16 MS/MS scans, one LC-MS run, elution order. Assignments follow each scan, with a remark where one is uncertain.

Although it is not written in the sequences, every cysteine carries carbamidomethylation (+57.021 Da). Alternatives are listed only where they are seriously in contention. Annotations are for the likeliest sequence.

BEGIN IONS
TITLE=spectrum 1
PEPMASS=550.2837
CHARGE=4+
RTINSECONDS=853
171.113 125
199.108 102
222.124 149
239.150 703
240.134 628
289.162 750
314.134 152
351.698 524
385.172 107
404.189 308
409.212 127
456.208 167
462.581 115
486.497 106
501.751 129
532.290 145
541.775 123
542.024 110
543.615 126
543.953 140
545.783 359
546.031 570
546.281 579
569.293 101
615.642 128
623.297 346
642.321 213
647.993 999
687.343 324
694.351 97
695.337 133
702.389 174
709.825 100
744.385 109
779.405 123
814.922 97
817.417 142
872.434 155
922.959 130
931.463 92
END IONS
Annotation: none
Best match: no peptide assigned

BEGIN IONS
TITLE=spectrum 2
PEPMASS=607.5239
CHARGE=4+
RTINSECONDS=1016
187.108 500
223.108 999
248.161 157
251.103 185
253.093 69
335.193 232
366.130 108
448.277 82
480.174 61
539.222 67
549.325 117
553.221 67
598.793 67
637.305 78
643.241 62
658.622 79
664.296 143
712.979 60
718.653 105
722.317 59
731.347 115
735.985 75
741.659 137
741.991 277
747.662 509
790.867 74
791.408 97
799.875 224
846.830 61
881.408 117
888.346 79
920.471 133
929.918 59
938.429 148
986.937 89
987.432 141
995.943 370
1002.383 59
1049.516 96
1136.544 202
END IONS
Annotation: none
Best match: unassigned

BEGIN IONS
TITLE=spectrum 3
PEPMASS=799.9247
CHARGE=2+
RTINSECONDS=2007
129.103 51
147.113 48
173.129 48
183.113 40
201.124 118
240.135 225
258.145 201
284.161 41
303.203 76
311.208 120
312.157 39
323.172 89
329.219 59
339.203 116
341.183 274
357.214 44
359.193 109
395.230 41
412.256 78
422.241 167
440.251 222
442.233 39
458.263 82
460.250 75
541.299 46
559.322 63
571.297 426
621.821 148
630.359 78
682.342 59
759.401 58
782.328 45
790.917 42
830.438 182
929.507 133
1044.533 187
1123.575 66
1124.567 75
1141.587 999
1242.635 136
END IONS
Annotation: none
Best match: no peptide assigned
A peptide near this m/z would explain some peaks: VGTVTPNVAEAVQNAK, charge 2, m/z 799.43; its peaks: y1 147.113, b3 258.145, b4 357.214, b5 458.263, y4 460.250, y5 559.322, y6 630.359, y7 759.401, y8 830.438, y9 929.507

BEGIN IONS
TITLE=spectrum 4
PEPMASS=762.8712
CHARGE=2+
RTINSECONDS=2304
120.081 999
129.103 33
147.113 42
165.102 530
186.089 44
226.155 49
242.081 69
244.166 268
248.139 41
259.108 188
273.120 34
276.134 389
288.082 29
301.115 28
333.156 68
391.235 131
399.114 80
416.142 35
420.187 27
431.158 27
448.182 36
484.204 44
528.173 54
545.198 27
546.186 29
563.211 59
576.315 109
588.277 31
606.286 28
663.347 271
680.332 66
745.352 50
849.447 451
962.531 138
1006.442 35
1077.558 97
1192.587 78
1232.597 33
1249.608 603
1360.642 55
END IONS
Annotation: none
Best match: not identified

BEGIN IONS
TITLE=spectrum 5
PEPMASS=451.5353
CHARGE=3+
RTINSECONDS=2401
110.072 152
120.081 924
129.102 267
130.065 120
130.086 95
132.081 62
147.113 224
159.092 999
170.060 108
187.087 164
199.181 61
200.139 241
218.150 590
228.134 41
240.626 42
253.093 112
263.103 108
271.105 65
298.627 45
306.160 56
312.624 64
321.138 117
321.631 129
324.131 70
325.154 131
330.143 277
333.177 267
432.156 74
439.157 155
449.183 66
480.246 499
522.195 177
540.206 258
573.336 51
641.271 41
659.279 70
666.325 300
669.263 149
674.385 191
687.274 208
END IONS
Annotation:
y1 +K: 147.113
y2 +A: 218.150
y3 +D: 333.177
y4 +F: 480.246
y4++: 240.626
y5 +W: 666.325
b3 +ADH: 324.131
b4 +D: 439.157
b5 +T: 540.206
b6 +F: 687.274
y1-H2O: 129.102
y1-NH3: 130.086
y2-H2O: 200.139
y5-NH3++: 325.154
b5-H2O: 522.195
b6-H2O: 669.263
a6: 659.279
DH internal: 253.093
FD internal: 263.103
WFD internal: 449.183
immonium H: 110.072
immonium F: 120.081
immonium W: 159.092
Best match: ADHDTFWFDAK
Estimated probability: 99%
Competing matches: none in contention
PTMs: none; Bonds covered: 8 of 10; Stretches of unproven order: A1-H3

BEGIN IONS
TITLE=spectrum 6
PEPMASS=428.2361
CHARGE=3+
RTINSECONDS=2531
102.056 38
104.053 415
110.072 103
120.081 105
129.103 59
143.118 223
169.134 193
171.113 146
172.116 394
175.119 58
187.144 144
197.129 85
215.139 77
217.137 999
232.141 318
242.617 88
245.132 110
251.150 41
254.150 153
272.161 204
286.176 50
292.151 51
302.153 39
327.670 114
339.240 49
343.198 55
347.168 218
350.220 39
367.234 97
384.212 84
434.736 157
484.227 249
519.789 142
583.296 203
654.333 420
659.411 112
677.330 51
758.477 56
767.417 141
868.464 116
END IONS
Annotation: none
Best match: unassigned

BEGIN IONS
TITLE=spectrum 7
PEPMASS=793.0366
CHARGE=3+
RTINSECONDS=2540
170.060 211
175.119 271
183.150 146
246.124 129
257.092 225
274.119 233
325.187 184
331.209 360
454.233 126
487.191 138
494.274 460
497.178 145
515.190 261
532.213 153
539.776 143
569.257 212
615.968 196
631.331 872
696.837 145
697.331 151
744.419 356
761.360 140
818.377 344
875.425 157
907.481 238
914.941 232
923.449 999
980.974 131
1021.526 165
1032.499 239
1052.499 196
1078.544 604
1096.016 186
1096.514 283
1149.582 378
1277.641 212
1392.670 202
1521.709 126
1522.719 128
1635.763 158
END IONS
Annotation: none
Best match: unidentified

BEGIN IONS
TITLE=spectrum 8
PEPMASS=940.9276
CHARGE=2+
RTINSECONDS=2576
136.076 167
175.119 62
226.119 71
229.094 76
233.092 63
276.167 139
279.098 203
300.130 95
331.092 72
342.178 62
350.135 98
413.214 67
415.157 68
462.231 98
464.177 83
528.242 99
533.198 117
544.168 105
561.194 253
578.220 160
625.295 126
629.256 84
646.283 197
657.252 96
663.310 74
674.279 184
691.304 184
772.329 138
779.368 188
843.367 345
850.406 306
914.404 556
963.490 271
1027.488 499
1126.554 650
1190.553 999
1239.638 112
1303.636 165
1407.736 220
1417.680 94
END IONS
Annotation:
y1 +R: 175.119
y2 +T: 276.167
y4 +GE: 462.231
y5 +Y: 625.295
y6 +M(+15.99): 772.329
y7 +A: 843.367
y8 +A: 914.404
y9 +L: 1027.488
y10 +Y: 1190.553
y11 +I: 1303.636
y12 +N: 1417.680
b2 +YD: 279.098
b3 +A: 350.135
b4 +N: 464.177
b5 +N: 578.220
b6 +I: 691.304
y7-CH4SO: 779.368
y8-CH4SO: 850.406
y9-CH4SO: 963.490
y10-CH4SO: 1126.554
y11-CH4SO: 1239.638
b5-NH3: 561.194
b6-NH3: 674.279
a6: 663.310
NN internal: 229.094
ANN internal: 300.130
NNI internal: 342.178
ANNI internal: 413.214
DANN internal: 415.157
immonium Y: 136.076
Best match: YDANNIYLAAM(+15.99)YGETR
Estimated probability: 99%
Competing matches: none in contention
PTMs: oxidation on M11; Bonds covered: 13 of 15; Stretches of unproven order: Y1-D2, G13-E14

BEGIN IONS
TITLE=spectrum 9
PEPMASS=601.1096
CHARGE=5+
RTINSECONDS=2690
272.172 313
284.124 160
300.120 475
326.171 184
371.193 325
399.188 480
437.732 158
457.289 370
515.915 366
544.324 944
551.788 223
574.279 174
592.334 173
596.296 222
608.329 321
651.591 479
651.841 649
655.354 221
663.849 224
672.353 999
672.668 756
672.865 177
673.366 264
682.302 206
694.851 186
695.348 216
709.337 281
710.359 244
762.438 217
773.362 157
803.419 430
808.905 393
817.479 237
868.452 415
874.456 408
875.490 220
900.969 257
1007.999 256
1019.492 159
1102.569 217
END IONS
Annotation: none
Best match: unassigned

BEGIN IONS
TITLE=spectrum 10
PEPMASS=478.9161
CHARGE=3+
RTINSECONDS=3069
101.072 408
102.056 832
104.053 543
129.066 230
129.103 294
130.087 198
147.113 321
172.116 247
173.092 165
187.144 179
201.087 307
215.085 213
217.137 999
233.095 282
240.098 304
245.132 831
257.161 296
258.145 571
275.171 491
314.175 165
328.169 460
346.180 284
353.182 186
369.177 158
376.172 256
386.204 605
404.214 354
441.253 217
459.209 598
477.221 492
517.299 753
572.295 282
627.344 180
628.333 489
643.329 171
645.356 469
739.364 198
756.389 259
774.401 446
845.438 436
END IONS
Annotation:
y1 +K: 147.113
y2 +Q: 275.171
y3 +E: 404.214
y4 +L: 517.299
y5 +Q: 645.356
y6 +E: 774.401
y7 +A: 845.438
b2 +ML: 245.132
b3 +M: 376.172
b4 +T: 477.221
y1-H2O: 129.103
y1-NH3: 130.087
y2-H2O: 257.161
y2-NH3: 258.145
y3-H2O: 386.204
y5-H2O: 627.344
y5-NH3: 628.333
y5-H2O++: 314.175
y6-H2O: 756.389
b4-H2O: 459.209
b5-H2O: 572.295
b6-H2O: 643.329
a2: 217.137
AE-CO internal: 173.092
AE internal: 201.087
MT-H2O internal: 215.085
MT internal: 233.095
LMT-H2O internal: 328.169
LMT internal: 346.180
immonium Q: 101.072
immonium E: 102.056
immonium M: 104.053
Best match: MLMTIAEQLEQK
Estimated probability: 99%
Competing matches: none in contention
PTMs: none; Bonds covered: 10 of 11; Stretches of unproven order: M1-L2

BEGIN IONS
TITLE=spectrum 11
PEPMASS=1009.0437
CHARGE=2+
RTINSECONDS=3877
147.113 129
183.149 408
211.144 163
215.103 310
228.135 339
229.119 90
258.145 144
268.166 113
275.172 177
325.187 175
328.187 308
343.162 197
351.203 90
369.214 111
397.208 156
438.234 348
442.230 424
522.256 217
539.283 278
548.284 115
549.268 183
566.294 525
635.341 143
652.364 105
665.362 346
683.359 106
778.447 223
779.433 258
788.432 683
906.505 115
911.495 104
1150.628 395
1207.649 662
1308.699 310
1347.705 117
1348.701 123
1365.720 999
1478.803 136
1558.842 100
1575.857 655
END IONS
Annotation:
y1 +K: 147.113
y2 +Q: 275.172
y3 +Y: 438.234
y4 +Q: 566.294
y5 +V: 665.362
y6 +L: 778.447
y7 +Q: 906.505
y9 +PF: 1150.628
y10 +G: 1207.649
y11 +T: 1308.699
y12 +G: 1365.720
y12++: 683.359
y13 +I: 1478.803
y14 +P: 1575.857
y14++: 788.432
b2 +VD: 215.103
b3 +L: 328.187
b4 +N: 442.230
b5 +P: 539.283
b6 +I: 652.364
y2-NH3: 258.145
y4-H2O: 548.284
y4-NH3: 549.268
y12-H2O: 1347.705
y12-NH3: 1348.701
y14-NH3: 1558.842
y14-H2O++: 779.433
b5-NH3: 522.256
b6-NH3: 635.341
PI-CO internal: 183.149
PI internal: 211.144
LN internal: 228.135
DL internal: 229.119
PIG internal: 268.166
LNP internal: 325.187
DLN internal: 343.162
PIGT internal: 369.214
Best match: VDLNPIGTGPFQLVQYQK
Estimated probability: 99%
Competing matches: none in contention
PTMs: none; Bonds covered: 15 of 17; Stretches of unproven order: V1-D2, P10-F11

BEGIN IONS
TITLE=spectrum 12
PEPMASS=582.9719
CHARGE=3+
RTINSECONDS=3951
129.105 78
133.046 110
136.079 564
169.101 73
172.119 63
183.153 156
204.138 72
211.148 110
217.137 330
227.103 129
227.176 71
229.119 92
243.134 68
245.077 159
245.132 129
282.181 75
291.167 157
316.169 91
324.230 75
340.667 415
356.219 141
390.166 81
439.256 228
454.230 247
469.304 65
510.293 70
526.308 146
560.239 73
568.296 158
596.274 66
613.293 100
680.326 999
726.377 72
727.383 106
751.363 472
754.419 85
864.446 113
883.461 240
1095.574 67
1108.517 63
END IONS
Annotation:
y3 +SGK: 291.167
y4 +Y: 454.230
y6 +PE: 680.326
y6++: 340.667
y7 +A: 751.363
y8 +I: 864.446
y10 +DE: 1108.517
b2 +MI: 245.132
b3 +A: 316.169
b5 +PI: 526.308
b7 +LD: 754.419
b8 +E: 883.461
y1-H2O: 129.105
a2: 217.137
AP internal: 169.101
PI-CO internal: 183.153
PI internal: 211.148
PE internal: 227.103
IL internal: 227.176
LD internal: 229.119
EI internal: 243.134
DE internal: 245.077
IAP internal: 282.181
PIL internal: 324.230
PEY internal: 390.166
PILD internal: 439.256
PILDE internal: 568.296
Best match: MIAPILDEIAPEYSGK
Estimated probability: 99%
Competing matches: none in contention
PTMs: none; Bonds covered: 10 of 15; Stretches of unproven order: M1-I2, P4-I5, P11-E12, S14-K16

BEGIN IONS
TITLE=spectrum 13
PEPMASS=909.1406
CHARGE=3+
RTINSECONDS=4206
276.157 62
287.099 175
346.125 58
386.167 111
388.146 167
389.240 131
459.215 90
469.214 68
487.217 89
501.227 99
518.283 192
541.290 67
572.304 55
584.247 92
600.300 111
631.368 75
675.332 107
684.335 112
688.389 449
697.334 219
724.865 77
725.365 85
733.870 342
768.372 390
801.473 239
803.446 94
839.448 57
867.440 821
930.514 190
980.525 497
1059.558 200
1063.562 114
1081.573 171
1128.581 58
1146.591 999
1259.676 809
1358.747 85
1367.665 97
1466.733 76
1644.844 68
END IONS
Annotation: none
Best match: no confident match

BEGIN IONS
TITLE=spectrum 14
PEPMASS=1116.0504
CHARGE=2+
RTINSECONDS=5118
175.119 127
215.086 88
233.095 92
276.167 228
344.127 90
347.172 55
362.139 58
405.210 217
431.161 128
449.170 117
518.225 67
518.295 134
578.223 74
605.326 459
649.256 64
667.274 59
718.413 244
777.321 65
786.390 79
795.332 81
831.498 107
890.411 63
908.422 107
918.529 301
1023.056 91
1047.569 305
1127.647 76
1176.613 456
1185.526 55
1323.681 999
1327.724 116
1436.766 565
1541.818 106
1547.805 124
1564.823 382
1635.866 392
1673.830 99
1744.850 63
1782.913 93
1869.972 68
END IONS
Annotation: none
Best match: not identified

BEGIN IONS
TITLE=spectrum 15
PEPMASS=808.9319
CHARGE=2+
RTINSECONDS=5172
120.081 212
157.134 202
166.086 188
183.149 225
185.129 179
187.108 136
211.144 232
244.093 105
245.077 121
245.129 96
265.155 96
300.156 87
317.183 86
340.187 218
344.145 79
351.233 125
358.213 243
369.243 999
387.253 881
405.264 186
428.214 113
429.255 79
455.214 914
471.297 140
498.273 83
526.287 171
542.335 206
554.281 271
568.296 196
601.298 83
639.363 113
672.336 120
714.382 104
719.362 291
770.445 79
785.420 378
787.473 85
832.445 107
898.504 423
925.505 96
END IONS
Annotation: none
Best match: unidentified

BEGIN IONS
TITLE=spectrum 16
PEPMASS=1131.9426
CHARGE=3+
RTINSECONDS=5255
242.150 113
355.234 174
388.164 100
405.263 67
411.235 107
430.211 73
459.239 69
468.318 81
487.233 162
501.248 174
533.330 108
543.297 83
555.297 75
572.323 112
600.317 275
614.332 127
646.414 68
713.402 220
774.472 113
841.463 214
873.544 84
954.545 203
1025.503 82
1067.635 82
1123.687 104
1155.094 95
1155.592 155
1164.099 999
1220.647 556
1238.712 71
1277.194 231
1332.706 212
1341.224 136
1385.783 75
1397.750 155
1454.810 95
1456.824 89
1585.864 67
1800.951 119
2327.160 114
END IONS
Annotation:
y5: 533.330
y6 +L: 646.414
y7 +Q: 774.472
y8 +V: 873.544
y10 +HL: 1123.687
y11 +D: 1238.712
y12 +F: 1385.783
y13 +A: 1456.824
y14 +E: 1585.864
y17 +GSA: 1800.951
y22++: 1164.099
y23++ +L: 1220.647
y24++ +I: 1277.194
y25++ +Q: 1341.224
y26++ +L: 1397.750
b3 +VAA: 242.150
b6 +GGM: 487.233
b7 +L: 600.317
b8 +L: 713.402
b9 +Q: 841.463
b10 +I: 954.545
b11 +L: 1067.635
y22-H2O++: 1155.094
y22-NH3++: 1155.592
y25-NH3++: 1332.706
a6: 459.239
a7: 572.323
LLQ internal: 355.234
LLQI internal: 468.318
Best match: VAAGGMLLQILPTAEQGSAEAFDHLVQLTATIK
Estimated probability: 99%
Competing matches: none in contention
PTMs: none; Bonds covered: 17 of 32; Stretches of unproven order: V1-A3, G4-M6, P12-Q16, G17-A19, H24-L25, T29-K33

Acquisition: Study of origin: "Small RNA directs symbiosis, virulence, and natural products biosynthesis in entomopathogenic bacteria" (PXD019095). Sample organism: Photorhabdus laumondii. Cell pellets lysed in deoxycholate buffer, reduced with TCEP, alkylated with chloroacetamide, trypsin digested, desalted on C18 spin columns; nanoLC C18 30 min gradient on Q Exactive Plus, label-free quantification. The proteins underwent trypsin digestion.